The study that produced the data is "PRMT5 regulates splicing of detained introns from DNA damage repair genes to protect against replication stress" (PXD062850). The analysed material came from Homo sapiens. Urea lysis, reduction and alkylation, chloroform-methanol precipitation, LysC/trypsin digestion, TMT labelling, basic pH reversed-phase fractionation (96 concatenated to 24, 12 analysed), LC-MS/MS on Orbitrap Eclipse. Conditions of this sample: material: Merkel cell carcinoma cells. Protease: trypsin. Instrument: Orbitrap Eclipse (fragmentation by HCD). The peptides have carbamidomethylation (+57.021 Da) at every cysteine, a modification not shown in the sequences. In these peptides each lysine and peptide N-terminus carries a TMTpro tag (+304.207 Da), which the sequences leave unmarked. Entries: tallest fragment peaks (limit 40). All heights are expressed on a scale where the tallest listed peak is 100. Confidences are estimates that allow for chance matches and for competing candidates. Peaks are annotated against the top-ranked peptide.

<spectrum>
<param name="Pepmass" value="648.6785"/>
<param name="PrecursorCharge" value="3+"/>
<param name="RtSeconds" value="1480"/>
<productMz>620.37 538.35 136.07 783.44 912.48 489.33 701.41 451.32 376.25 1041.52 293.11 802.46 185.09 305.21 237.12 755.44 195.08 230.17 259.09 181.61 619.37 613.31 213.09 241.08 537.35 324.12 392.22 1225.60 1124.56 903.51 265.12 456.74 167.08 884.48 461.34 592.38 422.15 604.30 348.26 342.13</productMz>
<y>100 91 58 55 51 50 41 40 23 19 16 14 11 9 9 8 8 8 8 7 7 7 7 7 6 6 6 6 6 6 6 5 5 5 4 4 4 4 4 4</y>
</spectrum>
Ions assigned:
451.32: y1 +K
538.35: y2 +S
701.41: y3 +Y
802.46: y4 +T
903.51: y5 +T
376.25: b1 +A
489.33: b2 +I
620.37: b3 +M
783.44: b4 +Y
912.48: b5 +E
1041.52: b6 +E
1124.56: b7-18
1225.60: b8-18
348.26: a1
461.34: a2
592.38: a3
755.44: a4
884.48: a5
237.12: internal TY-28
241.08: internal EE-18
259.09: internal EE
265.12: internal TY
293.11: internal YE
422.15: internal YEE
136.07: Y immonium
305.21: whole tag
Match: AIMYEETTYSK (firm)
Molecular formula: C75[13C]14H140N14[15N]4O27S | Calculated monoisotopic mass: 1943.0207 Da | Precursor error: -3.6 ppm | Bonds covered: 10 of 10 | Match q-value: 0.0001 | Protein match: DNA mismatch repair protein Msh6 (MSH6, P52701) | Residues: 842-852 | Species: Homo sapiens